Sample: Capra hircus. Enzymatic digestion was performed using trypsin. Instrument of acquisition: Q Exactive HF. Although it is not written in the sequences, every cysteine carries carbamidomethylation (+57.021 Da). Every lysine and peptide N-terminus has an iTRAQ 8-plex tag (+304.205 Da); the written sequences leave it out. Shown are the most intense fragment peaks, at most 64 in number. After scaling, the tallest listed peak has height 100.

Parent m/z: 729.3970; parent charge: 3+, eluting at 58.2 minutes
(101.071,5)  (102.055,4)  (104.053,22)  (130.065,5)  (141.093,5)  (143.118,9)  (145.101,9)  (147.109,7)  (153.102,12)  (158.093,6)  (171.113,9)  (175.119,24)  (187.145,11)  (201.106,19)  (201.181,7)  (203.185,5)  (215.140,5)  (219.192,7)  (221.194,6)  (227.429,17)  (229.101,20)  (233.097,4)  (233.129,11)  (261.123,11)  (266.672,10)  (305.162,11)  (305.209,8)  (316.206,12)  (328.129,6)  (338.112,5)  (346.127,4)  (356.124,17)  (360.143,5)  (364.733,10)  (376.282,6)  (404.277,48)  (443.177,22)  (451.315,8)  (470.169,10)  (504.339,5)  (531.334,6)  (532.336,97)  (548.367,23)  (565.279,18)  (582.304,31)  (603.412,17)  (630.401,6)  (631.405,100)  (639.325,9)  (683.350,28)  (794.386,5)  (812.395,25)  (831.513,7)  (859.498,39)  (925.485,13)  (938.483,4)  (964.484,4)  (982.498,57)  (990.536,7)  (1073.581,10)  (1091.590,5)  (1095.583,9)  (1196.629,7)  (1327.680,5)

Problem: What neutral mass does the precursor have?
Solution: First m/z − 1.00728, then × 3: 2185.169 Da.

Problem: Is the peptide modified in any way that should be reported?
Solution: Negative.

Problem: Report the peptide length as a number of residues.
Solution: A total of 16 residues.

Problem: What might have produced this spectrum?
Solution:
  VQVPMMTLGLETPYFR - highly likely, 90%

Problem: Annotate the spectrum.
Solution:
immonium Q 101.071
immonium E 102.055
immonium M 104.053
int LG-CO 143.118
y1-NH3 158.093
int LG 171.113
y1 175.119
int TL-CO 187.145
int PM-CO 201.106
int TL 215.140
int PM 229.101
int MT 233.097
int PY-CO 233.129
int PY 261.123
y2-NH3 305.162
int PMM 360.143
a1 376.282
b1 404.277
a2 504.339
b2 532.336
y4-NH3 565.279
y4 582.304
a3 603.412
b3 631.405
y5 683.350
y6-H2O 794.386
y6 812.395
b5 859.498
y7 925.485
y8-H2O 964.484
y8 982.498
b6 990.536
b7-H2O 1073.581
b7 1091.590
y9 1095.583
y10 1196.629
y11 1327.680

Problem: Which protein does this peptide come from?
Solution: Serpin domain-containing protein (A0A8C2R6N4), residues 304 to 319 (shared; other genes: 3).

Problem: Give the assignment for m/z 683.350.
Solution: The annotation at m/z 683.350 is y5, which stands for the last 5 residues (TPYFR), charge 1+.

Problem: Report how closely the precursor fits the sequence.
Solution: By calculation the m/z is 729.3934, which means an error of +5.0 ppm.